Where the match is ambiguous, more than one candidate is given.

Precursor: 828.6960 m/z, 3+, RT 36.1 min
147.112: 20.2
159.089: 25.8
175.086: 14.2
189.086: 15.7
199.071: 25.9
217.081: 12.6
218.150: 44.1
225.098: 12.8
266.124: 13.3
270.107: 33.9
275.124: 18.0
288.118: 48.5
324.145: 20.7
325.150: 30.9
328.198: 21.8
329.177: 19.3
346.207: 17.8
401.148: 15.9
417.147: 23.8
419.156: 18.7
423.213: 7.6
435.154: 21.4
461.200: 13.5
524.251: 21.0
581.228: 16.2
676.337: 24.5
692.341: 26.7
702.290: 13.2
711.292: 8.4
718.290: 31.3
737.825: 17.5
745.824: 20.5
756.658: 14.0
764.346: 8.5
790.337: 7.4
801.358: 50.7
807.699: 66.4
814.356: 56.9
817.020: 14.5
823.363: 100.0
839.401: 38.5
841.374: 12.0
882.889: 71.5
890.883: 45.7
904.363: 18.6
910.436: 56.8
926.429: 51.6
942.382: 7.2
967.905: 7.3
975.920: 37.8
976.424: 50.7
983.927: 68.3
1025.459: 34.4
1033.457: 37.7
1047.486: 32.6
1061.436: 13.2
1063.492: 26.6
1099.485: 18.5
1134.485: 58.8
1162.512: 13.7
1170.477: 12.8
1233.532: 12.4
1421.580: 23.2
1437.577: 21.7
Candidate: ESAM(ox)VWHHQEADHSFGSWQAK
ID confidence: about even, 60%
Competing matches: ESAMVW(ox)HHQEADHSFGSWQAK [about even, 40%]
Too few site-determining ions to place the modification firmly.
Neutral mass: 2483.066 Da
Ion assignments, taking the likeliest candidate:
147.112: 20.2 (y1)
159.089: 25.8 (imm(W))
175.086: 14.2 (?)
189.086: 15.7 (a2)
199.071: 25.9 (b2-18)
217.081: 12.6 (b2)
218.150: 44.1 (y2)
225.098: 12.8 (int HS)
266.124: 13.3 (int HQ)
270.107: 33.9 (b3-18)
275.124: 18.0 (int HH)
288.118: 48.5 (b3)
324.145: 20.7 (int WH)
325.150: 30.9 (?)
328.198: 21.8 (y3-18)
329.177: 19.3 (y3-17)
346.207: 17.8 (y3)
401.148: 15.9 (?)
417.147: 23.8 (b4-18)
419.156: 18.7 (?)
423.213: 7.6 (int VWH)
435.154: 21.4 (b4)
461.200: 13.5 (int WHH)
524.251: 21.0 (y9^2)
581.228: 16.2 (?)
676.337: 24.5 (y6)
692.341: 26.7 (?)
702.290: 13.2 (b6-18)
711.292: 8.4 (?)
718.290: 31.3 (?)
737.825: 17.5 (?)
745.824: 20.5 (y13^2)
756.658: 14.0 (?)
764.346: 8.5 (?)
790.337: 7.4 (?)
801.358: 50.7 (?)
807.699: 66.4 (?)
814.356: 56.9 (y14^2)
817.020: 14.5 (?)
823.363: 100.0 (?)
839.401: 38.5 (?)
841.374: 12.0 (?)
882.889: 71.5 (y15^2)
890.883: 45.7 (?)
904.363: 18.6 (?)
910.436: 56.8 (y8)
926.429: 51.6 (?)
942.382: 7.2 (?)
967.905: 7.3 (b17-18^2)
975.920: 37.8 (y16^2)
976.424: 50.7 (b8-18)
983.927: 68.3 (?)
1025.459: 34.4 (y17^2)
1033.457: 37.7 (?)
1047.486: 32.6 (y9)
1061.436: 13.2 (b18-17^2)
1063.492: 26.6 (?)
1099.485: 18.5 (?)
1134.485: 58.8 (y19^2)
1162.512: 13.7 (y10)
1170.477: 12.8 (?)
1233.532: 12.4 (b10-18)
1421.580: 23.2 (?)
1437.577: 21.7 (b12)

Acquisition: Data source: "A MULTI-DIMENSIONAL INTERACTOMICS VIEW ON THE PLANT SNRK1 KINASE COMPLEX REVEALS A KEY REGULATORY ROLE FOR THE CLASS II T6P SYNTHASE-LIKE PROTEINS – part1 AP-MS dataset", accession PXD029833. The sample analysed here came from Arabidopsis thaliana. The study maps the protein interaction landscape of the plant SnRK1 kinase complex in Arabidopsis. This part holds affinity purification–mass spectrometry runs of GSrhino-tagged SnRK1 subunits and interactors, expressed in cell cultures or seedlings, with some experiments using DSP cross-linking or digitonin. Digestion enzyme: trypsin.